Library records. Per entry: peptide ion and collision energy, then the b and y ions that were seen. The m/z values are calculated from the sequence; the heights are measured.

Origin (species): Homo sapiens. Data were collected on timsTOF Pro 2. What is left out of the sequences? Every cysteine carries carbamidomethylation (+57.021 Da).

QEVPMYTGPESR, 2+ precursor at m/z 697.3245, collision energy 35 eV
m/z 1136.541 (4814) y10; m/z 1037.472 (8520) y9; m/z 809.379 (4628) y7; m/z 646.315 (2221) y6; m/z 357.177 (9999) b3

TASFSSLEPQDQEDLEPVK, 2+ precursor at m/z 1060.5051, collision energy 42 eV
m/z 1535.650 (3012) b14; m/z 1297.627 (3425) y11; m/z 957.489 (4658) y8; m/z 823.383 (9315) b8; m/z 694.341 (9999) b7;
m/z 581.257 (9042) b6; m/z 494.225 (6713) b5; m/z 343.234 (8217) y3

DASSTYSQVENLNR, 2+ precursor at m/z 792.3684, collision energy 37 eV
m/z 1397.666 (608) y12; m/z 1310.634 (2209) y11; m/z 1295.575 (1271) b12; m/z 1223.601 (2597) y10; m/z 1122.554 (4973) y9;
m/z 1068.448 (2873) b10; m/z 959.490 (6518) y8; m/z 872.458 (5468) y7; m/z 840.337 (1160) b8; m/z 744.400 (3701) y6;
m/z 712.278 (2209) b7; m/z 645.331 (9999) y5; m/z 625.246 (608) b6; m/z 516.289 (3481) y4; m/z 462.183 (3149) b5;
m/z 402.246 (4751) y3; m/z 289.162 (9447) y2

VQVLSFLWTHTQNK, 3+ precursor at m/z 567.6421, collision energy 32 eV
m/z 1261.632 (6894) y10; m/z 1027.532 (4253) y8; m/z 914.448 (6894) y7; m/z 728.369 (7123) y6; m/z 687.862 (8046) y11++;
m/z 631.320 (4367) y10++; m/z 627.321 (5288) y5; m/z 587.804 (9999) y9++; m/z 490.262 (2873) y4; m/z 261.156 (7587) y2;
m/z 228.134 (1149) b2

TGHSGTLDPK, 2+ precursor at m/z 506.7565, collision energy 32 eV
m/z 911.458 (3525) y9; m/z 769.348 (4672) b8; m/z 654.321 (2705) b7; m/z 630.346 (6313) y6; m/z 541.237 (6064) b6;
m/z 383.167 (3525) b4; m/z 296.135 (9999) b3

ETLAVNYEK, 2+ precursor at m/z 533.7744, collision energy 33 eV
m/z 937.499 (2212) y8; m/z 836.451 (4956) y7; m/z 723.367 (9999) y6; m/z 652.330 (7255) y5; m/z 553.262 (3540) y4;
m/z 439.219 (4602) y3

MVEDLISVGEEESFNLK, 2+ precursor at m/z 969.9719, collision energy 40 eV
m/z 1351.674 (2484) y12; m/z 1238.590 (3593) y11; m/z 1073.518 (2876) b10; m/z 1052.490 (8564) y9; m/z 995.468 (2353) y8;
m/z 887.454 (2942) b8; m/z 788.386 (4248) b7; m/z 701.354 (4641) b6; m/z 608.340 (5488) y5; m/z 588.270 (4509) b5;
m/z 475.186 (6601) b4; m/z 374.240 (9999) y3

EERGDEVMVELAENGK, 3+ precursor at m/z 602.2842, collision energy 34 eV
m/z 1174.505 (833) b10; m/z 1045.462 (833) b9; m/z 946.393 (1811) b8; m/z 859.452 (1739) y8; m/z 815.353 (9999) b7;
m/z 760.384 (5000) y7; m/z 716.285 (5219) b6; m/z 644.298 (2610) b11++; m/z 631.341 (7319) y6; m/z 587.242 (3115) b5;
m/z 518.257 (2391) y5; m/z 447.220 (2573) y4; m/z 430.230 (3623) y8++; m/z 415.194 (1594) b3; m/z 408.180 (5580) b7++;
m/z 318.177 (724) y3

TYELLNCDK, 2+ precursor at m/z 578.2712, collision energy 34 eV
m/z 1054.487 (1265) y8; m/z 891.424 (9999) y7; m/z 762.381 (2298) y6; m/z 649.297 (7587) y5; m/z 620.329 (7123) b5;
m/z 536.213 (9652) y4; m/z 507.245 (5976) b4; m/z 422.170 (9081) y3; m/z 394.161 (5864) b3; m/z 265.118 (5976) b2;
m/z 262.140 (8388) y2

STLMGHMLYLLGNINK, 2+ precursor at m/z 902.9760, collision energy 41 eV
m/z 1544.796 (1443) b14; m/z 1431.712 (1959) b13; m/z 1372.741 (4226) y12; m/z 1315.719 (4021) y11; m/z 1260.648 (928) b11;
m/z 1178.660 (4948) y10; m/z 1034.480 (4433) b9; m/z 871.416 (1134) b8; m/z 771.472 (6908) y7; m/z 758.332 (5566) b7;
m/z 658.388 (5873) y6; m/z 627.292 (9999) b6; m/z 545.304 (5361) y5; m/z 374.240 (5981) y3

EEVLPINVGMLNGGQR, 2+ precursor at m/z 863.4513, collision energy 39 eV
m/z 1368.742 (4238) y13; m/z 1366.703 (8695) b13; m/z 1255.658 (6088) y12; m/z 1158.605 (3044) y11; m/z 1082.555 (5654) b10;
m/z 1045.521 (7172) y10; m/z 931.478 (4021) y9; m/z 832.409 (978) y8; m/z 795.425 (4672) b7; m/z 644.347 (7607) y6;
m/z 568.298 (4021) b5; m/z 531.263 (3803) y5; m/z 471.245 (5434) b4; m/z 417.220 (7392) y4; m/z 358.161 (5976) b3;
m/z 259.092 (9999) b2

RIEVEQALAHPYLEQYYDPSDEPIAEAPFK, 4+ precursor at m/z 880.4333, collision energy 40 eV
m/z 1415.669 (3025) y13; m/z 1324.119 (439) b22++; m/z 1300.642 (488) y12; m/z 1259.598 (2097) b21++; m/z 1203.589 (1171) y11;
m/z 1202.084 (4731) b20++; m/z 1186.552 (2878) y20++; m/z 1147.622 (2146) b10; m/z 1116.557 (1950) y10; m/z 1110.042 (9999) b18++;
m/z 1052.529 (4047) b17++; m/z 1010.563 (3610) b9; m/z 1001.530 (3659) y9; m/z 970.997 (3708) b16++; m/z 889.465 (7607) b15++;
m/z 872.488 (5756) y8; m/z 871.401 (1122) y15++; m/z 826.442 (2439) b7; m/z 825.436 (3999) b14++; m/z 775.435 (3366) y7;
m/z 760.915 (4096) b13++; m/z 708.338 (6879) y13++; m/z 704.373 (3415) b12++; m/z 662.351 (3755) y6; m/z 650.825 (5414) y12++;
m/z 627.346 (4047) b5; m/z 591.314 (3562) y5; m/z 574.315 (3122) b10++; m/z 462.271 (2097) y4; m/z 436.747 (3269) y8++;
m/z 391.234 (3659) y3

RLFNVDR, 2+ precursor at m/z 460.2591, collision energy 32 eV
m/z 763.410 (2697) y6; m/z 745.399 (6557) b6; m/z 650.326 (9999) y5; m/z 630.372 (3112) b5; m/z 531.304 (5727) b4;
m/z 503.257 (1826) y4; m/z 417.261 (4731) b3; m/z 389.214 (3735) y3; m/z 290.146 (4067) y2